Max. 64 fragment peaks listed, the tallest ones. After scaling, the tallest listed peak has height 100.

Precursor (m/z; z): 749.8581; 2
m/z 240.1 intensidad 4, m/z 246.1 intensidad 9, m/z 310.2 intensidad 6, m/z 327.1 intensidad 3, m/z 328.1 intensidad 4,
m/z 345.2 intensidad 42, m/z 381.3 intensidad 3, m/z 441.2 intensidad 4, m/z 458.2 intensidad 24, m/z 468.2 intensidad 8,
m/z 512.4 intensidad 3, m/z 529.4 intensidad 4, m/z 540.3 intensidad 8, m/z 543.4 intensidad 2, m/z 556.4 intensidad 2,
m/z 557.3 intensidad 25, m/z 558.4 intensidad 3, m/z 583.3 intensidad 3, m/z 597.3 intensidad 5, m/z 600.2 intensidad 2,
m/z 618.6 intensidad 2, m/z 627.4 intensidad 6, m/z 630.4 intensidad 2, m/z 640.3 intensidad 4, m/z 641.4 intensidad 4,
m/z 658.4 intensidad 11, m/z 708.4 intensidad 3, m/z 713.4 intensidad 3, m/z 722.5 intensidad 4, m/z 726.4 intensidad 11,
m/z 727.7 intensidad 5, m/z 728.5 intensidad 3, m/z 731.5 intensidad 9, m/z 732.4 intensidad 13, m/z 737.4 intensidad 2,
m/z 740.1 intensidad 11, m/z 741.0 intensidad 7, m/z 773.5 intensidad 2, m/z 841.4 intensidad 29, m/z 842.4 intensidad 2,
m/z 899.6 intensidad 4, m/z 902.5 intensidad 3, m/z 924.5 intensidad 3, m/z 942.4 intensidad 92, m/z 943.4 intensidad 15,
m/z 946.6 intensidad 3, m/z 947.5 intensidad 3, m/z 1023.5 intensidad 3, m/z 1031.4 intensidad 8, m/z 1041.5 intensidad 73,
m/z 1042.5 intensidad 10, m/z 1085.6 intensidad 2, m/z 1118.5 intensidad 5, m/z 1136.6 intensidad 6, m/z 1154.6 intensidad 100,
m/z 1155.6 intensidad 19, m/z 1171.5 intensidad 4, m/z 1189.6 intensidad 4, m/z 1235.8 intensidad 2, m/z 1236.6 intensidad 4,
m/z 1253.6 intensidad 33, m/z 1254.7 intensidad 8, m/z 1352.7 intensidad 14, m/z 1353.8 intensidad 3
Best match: NMVLVTDEESAYK, 99%
Modifications: none | Chemical formula: C64H103N15O24S | Theoretical neutral mass: 1497.7021 Da | Error: -0.3 ppm | Share of listed intensity explained: 87% | Protein: Transcriptional regulator, SorC family (cggR, Q181U1) | Residues: 323-335 | Taxon: Clostridioides difficile | Residues whose order the peaks leave open: N1-M2
Annotation: {"310.2": "y(2)", "381.3": "y(3)", "468.2": "y(4)", "597.3": "y(5)", "726.4": "y(6)", "841.4": "y(7)", "942.4": "y(8)", "1041.5": "y(9)", "1154.6": "y(10)", "1253.6": "y(11)", "627.4": "y(11)++", "246.1": "b(2)", "345.2": "b(3)", "458.2": "b(4)", "557.3": "b(5)", "658.4": "b(6)", "773.5": "b(7)", "902.5": "b(8)", "1031.4": "b(9)", "1118.5": "b(10)", "1189.6": "b(11)", "1352.7": "b(12)", "708.4": "y(6)-H2O", "1023.5": "y(9)-H2O", "1136.6": "y(10)-H2O", "1236.6": "y(11)-NH3", "327.1": "b(3)-H2O", "328.1": "b(3)-NH3", "441.2": "b(4)-NH3", "540.3": "b(5)-NH3", "640.3": "b(6)-H2O", "1171.5": "b(11)-H2O", "529.4": "a(5)", "630.4": "a(6)", "558.4": "b(5) isotope", "842.4": "y(7) isotope", "943.4": "y(8) isotope", "1042.5": "y(9) isotope", "1155.6": "y(10) isotope", "1254.7": "y(11) isotope", "1353.8": "b(12) isotope"}

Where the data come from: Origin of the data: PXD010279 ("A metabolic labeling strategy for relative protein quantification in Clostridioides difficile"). Sample source (organism): Clostridioides difficile 630. Conditions of this sample: strain: 630Δerm; material: cells; extract: cytosolic protein fraction; medium: brain heart infusion (BHI) complex medium; time: late exponential phase; internal standard: 15N-labelled cells grown on 15N-CDCM. The protease here was trypsin. The peptide ions were fragmented by CID; the mass spectrometer was LTQ Orbitrap Velos. Fragment masses are of low resolution, good to about 0.5 m/z.